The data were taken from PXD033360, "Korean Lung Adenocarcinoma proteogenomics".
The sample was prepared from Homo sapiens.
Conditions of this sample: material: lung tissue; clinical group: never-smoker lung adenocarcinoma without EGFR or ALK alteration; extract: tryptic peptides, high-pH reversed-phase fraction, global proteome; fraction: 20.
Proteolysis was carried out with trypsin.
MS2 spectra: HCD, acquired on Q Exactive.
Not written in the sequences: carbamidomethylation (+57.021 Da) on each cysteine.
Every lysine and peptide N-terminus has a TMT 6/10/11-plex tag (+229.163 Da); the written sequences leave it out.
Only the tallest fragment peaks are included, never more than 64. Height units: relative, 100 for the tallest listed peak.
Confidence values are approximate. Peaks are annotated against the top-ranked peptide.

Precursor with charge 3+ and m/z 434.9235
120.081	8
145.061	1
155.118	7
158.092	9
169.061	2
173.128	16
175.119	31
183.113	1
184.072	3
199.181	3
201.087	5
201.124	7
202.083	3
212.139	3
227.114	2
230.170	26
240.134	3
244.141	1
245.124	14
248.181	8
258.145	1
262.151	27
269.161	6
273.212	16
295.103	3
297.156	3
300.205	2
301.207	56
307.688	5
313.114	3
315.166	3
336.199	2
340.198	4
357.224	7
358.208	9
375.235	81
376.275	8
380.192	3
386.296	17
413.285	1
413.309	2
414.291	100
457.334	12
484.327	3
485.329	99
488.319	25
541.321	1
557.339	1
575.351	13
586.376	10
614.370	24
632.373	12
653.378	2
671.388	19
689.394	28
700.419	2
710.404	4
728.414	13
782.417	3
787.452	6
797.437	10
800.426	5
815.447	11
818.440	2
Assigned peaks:
mz,ion
175.119,y1 +R
262.151,y2 +S
375.235,y3 +L
488.319,y4 +I
575.351,y5 +S
632.373,y6 +G
689.394,y7 +G
818.440,y8 +E
301.207,b1 +A
414.291,b2 +L
485.329,b3 +A
614.370,b4 +E
671.388,b5 +G
728.414,b6 +G
815.447,b7 +S
158.092,y1-NH3
244.141,y2-H2O
245.124,y2-NH3
357.224,y3-H2O
358.208,y3-NH3
557.339,y5-H2O
307.688,y6-H2O++
336.199,y7-H2O++
800.426,y8-H2O
653.378,b5-H2O
710.404,b6-H2O
797.437,b7-H2O
273.212,a1
386.296,a2
457.334,a3
586.376,a4
700.419,a6
787.452,a7
145.061,int. GS
173.128,int. SI-CO
183.113,int. SI-H2O
184.072,int. GGS-H2O
201.087,int. AE
201.124,int. SI
202.083,int. GGS
240.134,int. GSI-H2O
258.145,int. GSI
315.166,int. GGSI
230.170,cleaved tag
Ranked matches: {"ALAEGGSILSR": 0.99}
Calculated monoisotopic mass: 1301.7506 Da
Mass error: -1.5 ppm
Explained intensity: 91%
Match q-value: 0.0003
Taxon: Homo sapiens
Observed mass: 1301.749 Da
Order taken from the database: none